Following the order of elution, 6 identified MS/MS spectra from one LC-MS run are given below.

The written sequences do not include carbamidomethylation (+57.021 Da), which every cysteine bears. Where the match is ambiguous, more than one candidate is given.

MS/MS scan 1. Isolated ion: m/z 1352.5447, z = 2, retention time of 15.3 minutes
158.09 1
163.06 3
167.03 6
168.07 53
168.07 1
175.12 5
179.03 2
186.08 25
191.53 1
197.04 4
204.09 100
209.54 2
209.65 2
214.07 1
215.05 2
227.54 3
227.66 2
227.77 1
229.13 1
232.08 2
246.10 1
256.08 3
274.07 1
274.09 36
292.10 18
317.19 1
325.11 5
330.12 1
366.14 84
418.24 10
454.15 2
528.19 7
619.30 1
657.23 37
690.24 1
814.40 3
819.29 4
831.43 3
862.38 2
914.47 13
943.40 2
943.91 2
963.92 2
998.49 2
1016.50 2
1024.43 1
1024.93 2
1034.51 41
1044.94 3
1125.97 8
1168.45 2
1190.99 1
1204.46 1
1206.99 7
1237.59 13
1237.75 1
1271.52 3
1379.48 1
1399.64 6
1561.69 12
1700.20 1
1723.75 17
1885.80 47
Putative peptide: AIN(+1872.65)DTAAR (confidence 90%)
Annotation: y1-NH3 (158.09) | HexNAc-2H2O oxonium (168.07) | y1 (175.12) | HexNAc-H2O oxonium (186.08) | HexNAc oxonium (204.09) | y2-NH3 (229.13) | NeuAc-H2O oxonium (274.09) | NeuAc oxonium (292.10) | y3 (317.19) | HexHexNAc oxonium (366.14) | y4 (418.24) | Hex2HexNAc oxonium (528.19) | Y2 2+ (619.30) | HexHexNAcNeuAc oxonium (657.23) | Y0 (831.43) | Y5 2+ (862.38) | Y1 (1034.51) | Y2 (1237.59) | Y3 (1399.64) | Y4 (1561.69) | Y5 (1723.75)

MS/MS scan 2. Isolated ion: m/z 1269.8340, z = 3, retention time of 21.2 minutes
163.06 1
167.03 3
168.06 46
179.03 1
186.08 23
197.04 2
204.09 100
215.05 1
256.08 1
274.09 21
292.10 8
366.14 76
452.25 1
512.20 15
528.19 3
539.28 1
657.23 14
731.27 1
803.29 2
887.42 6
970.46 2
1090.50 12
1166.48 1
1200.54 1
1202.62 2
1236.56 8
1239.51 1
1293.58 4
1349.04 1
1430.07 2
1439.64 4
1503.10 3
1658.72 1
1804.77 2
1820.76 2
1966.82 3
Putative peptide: YN(+2919.04)ASSFAK at M+1 (confidence 90%)
Annotation: HexNAc-2H2O oxonium (168.06) | HexNAc-H2O oxonium (186.08) | HexNAc oxonium (204.09) | NeuAc-H2O oxonium (274.09) | NeuAc oxonium (292.10) | HexHexNAc oxonium (366.14) | y4 (452.25) | HexHexNAcFuc oxonium (512.20) | Hex2HexNAc oxonium (528.19) | y5 (539.28) | HexHexNAcNeuAc oxonium (657.23) | Y0 (887.42) | Y1 (1090.50) | Y1+Fuc (1236.56) | Y2 (1293.58) | Y2+Fuc (1439.64)

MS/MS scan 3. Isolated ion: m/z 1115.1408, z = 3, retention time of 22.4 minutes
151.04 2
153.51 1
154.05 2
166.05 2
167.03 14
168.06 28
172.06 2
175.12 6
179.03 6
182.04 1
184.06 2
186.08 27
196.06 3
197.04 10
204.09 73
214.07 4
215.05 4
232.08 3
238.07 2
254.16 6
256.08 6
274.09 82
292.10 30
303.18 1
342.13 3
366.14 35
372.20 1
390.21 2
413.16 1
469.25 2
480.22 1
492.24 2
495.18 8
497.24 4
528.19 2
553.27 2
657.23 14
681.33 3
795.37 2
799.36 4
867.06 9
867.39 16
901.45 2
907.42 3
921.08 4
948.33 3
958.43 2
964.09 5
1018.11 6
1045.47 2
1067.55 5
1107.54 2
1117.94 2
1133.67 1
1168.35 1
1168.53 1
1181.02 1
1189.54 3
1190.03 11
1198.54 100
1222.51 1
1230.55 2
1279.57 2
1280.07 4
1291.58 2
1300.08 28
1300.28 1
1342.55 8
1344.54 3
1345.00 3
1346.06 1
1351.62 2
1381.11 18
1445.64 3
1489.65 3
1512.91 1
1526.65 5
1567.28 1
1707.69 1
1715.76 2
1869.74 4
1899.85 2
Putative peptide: RPGGEPSPEGTTGQSYNQYSQR and O-linked sugar of composition HexNAc1Hex1NeuAc2 (+947.323 Da), position not fixed by the fragments (confidence 90%)
Annotation: HexNAc-2H2O oxonium (168.06) | y1 (175.12) | HexNAc-H2O oxonium (186.08) | HexNAc oxonium (204.09) | b2 (254.16) | NeuAc-H2O oxonium (274.09) | NeuAc oxonium (292.10) | y2 (303.18) | HexHexNAc oxonium (366.14) | y3-H2O (372.20) | y3 (390.21) | a5 (469.25) | b5-NH3 (480.22) | b5 (497.24) | y4 (553.27) | HexHexNAcNeuAc oxonium (657.23) | b7 (681.33) | y6 (795.37) | Y0 3+ (799.36) | Y1 3+ (867.06) | Y1 3+ M+1 (867.39) | b9 (907.42) | y7 (958.43) | y8 (1045.47) | Y0 2+ (1198.54) | y10 (1230.55) | Y1 2+ (1300.08) | b14 (1351.62) | y13 (1489.65) | b17 (1715.76) | y17 (1899.85)

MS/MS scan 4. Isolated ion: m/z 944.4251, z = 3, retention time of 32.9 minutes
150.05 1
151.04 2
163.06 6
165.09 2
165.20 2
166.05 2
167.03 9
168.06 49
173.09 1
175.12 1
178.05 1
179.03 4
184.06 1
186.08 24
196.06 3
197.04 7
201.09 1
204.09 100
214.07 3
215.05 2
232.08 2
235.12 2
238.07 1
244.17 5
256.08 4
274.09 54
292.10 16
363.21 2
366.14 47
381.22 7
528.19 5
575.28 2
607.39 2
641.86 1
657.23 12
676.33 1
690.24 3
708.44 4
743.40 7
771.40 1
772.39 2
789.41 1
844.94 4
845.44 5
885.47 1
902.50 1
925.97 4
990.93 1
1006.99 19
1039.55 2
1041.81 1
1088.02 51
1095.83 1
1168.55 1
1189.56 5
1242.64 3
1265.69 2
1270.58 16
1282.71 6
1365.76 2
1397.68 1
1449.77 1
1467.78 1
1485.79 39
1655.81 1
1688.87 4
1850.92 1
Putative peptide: AEFN(+1548.54)ITLIHPK (confidence 90%)
Annotation: HexNAc-2H2O oxonium (168.06) | a2 (173.09) | HexNAc-H2O oxonium (186.08) | b2 (201.09) | HexNAc oxonium (204.09) | int(HP) (235.12) | y2 (244.17) | NeuAc-H2O oxonium (274.09) | NeuAc oxonium (292.10) | y3-H2O (363.21) | HexHexNAc oxonium (366.14) | y3 (381.22) | Hex2HexNAc oxonium (528.19) | b5 (575.28) | y5 (607.39) | Y0 2+ (641.86) | HexHexNAcNeuAc oxonium (657.23) | b6 (676.33) | y6 (708.44) | Y1 2+ (743.40) | b7-H2O (771.40) | b7-NH3 (772.39) | b7 (789.41) | Y2 2+ (844.94) | Y2 2+ M+1 (845.44) | b8-NH3 (885.47) | b8 (902.50) | Y3 2+ (925.97) | Y4 2+ (1006.99) | b9 (1039.55) | Y5 2+ (1088.02) | Y0 (1282.71) | Y1 (1485.79) | Y2 (1688.87) | Y3 (1850.92)

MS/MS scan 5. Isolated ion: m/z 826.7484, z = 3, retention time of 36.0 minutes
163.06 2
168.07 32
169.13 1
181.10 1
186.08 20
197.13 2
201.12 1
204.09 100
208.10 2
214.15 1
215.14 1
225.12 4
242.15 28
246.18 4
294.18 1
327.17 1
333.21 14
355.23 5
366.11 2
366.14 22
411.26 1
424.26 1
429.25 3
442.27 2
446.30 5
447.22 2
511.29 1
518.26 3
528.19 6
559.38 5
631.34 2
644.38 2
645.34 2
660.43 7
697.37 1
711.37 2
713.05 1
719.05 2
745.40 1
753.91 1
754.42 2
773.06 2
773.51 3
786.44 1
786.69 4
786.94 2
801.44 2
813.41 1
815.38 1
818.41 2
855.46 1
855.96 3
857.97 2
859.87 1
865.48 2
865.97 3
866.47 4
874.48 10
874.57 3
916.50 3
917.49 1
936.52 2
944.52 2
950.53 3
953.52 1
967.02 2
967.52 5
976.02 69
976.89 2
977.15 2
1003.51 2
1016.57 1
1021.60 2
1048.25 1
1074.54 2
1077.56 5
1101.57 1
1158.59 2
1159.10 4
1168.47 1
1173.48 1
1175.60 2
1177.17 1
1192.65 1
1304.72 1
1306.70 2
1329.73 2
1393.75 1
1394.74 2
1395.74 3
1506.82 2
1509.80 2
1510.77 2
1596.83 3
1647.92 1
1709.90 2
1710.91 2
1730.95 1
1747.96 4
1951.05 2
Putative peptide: LQLSNGN(+730.26)M(+15.99)TLTLLSVK (confidence 90%)
Annotation: HexNAc-2H2O oxonium (168.07) | HexNAc-H2O oxonium (186.08) | int(LS) (201.12) | HexNAc oxonium (204.09) | a2 (214.15) | y4-NH3 2+ (215.14) | b2-NH3 (225.12) | b2 (242.15) | y2 (246.18) | y3 (333.21) | b3 (355.23) | HexHexNAc oxonium (366.14) | b4-H2O (424.26) | b4 (442.27) | y4 (446.30) | Hex2HexNAc oxonium (528.19) | y5 (559.38) | y12-NH3 2+ (645.34) | y6 (660.43) | y13 2+ (697.37) | y14-NH3 2+ (745.40) | y14 2+ (753.91) | y14 2+ M+1 (754.42) | y7 (773.51) | Y0 2+ (874.48) | y8 (874.57) | Y1 2+ (976.02) | y9 (1021.60) | Y2 2+ (1077.56) | Y3 2+ (1158.59) | Y3 2+ M+1 (1159.10) | y11 (1192.65) | y12 (1306.70) | y13-CH4SO (1329.73) | y13 (1393.75) | y14 (1506.82) | Y0 (1747.96) | Y1 (1951.05)

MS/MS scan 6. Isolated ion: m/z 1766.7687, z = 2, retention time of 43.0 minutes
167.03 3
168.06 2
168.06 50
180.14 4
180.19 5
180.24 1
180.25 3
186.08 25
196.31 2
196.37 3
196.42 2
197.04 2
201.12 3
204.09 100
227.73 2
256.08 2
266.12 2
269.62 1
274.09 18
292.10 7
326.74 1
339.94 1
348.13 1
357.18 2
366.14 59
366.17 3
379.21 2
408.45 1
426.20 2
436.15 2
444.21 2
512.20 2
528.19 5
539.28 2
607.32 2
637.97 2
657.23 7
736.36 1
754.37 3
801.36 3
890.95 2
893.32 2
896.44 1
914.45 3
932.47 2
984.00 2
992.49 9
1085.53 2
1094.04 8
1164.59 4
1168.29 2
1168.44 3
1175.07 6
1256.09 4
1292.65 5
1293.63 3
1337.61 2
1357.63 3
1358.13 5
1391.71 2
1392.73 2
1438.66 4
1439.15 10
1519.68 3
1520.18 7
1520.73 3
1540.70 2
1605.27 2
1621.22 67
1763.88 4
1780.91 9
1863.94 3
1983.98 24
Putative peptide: DLQSLEDILHQVENK carrying about 1752 Da of N-glycan of unsettled composition (confidence 90%)
Annotation: HexNAc-2H2O oxonium (168.06) | HexNAc-H2O oxonium (186.08) | a2 (201.12) | HexNAc oxonium (204.09) | int(HQ) (266.12) | NeuAc-H2O oxonium (274.09) | NeuAc oxonium (292.10) | b3 (357.18) | HexHexNAc oxonium (366.14) | int(LHQ) (379.21) | b4-H2O (426.20) | b4 (444.21) | Hex2HexNAc oxonium (528.19) | b5-H2O (539.28) | HexHexNAcNeuAc oxonium (657.23) | y6-H2O (736.36) | y6 (754.37) | b7 (801.36) | Y0 2+ (890.95) | b8-H2O (896.44) | b8 (914.45) | Y1 2+ (992.49) | Y2 2+ (1094.04) | b10 (1164.59) | Y3 2+ (1175.07) | Y4 2+ (1256.09) | b11 (1292.65) | b12 (1391.71) | b13 (1520.73) | Y0 (1780.91) | Y1 (1983.98)

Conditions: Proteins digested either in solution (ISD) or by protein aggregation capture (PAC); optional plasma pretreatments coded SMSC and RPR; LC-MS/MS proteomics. The protease used was trypsin. Peptides were fragmented with HCD.